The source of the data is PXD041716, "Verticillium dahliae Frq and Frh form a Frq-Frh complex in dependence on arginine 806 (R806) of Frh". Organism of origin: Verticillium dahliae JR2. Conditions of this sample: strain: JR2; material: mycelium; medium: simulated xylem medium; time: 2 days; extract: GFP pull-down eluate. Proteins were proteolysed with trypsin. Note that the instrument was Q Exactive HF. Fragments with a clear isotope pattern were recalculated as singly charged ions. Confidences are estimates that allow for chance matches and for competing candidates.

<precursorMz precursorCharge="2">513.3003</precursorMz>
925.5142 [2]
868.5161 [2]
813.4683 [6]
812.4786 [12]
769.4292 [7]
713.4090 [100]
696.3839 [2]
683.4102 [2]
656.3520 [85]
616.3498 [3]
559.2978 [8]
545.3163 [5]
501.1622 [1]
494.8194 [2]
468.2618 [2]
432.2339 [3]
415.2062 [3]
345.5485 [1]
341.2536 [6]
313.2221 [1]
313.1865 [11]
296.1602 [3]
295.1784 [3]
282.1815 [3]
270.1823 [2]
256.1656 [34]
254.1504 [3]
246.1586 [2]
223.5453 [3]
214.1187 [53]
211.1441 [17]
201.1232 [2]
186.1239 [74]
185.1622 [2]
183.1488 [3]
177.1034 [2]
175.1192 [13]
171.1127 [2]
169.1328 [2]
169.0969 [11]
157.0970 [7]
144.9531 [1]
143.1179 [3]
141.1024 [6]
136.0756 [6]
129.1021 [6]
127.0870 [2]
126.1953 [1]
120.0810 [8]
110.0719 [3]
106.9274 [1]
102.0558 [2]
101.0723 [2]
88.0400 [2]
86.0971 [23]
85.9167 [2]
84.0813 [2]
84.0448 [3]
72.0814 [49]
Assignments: 175.1192 is y1 +R | 246.1586 is y2 +A | 432.2339 is y3 +W | 545.3163 is y4 +I | 616.3498 is y5 +A | 713.4090 is y6 +P | 812.4786 is y7 +V | 214.1187 is b2 +NV | 313.1865 is b3 +V | 415.2062 is y3-NH3 | 696.3839 is y6-NH3 | 295.1784 is b3-H2O | 296.1602 is b3-NH3 | 186.1239 is a2 | 141.1024 is PA-CO internal | 169.0969 is PA internal | 282.1815 is PAI internal | 468.2618 is PAIW internal | 72.0814 is immonium V | 86.0971 is immonium L/I
Candidate: NVVPAIWAR
Certainty: 0.99
Modified residues: none; Chemical formula: C48H76N14O11; Error: +4.1 ppm; Explained intensity: 61%; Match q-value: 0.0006; Neutral mass: 1024.586 Da; Stretches of unproven order: N1-V2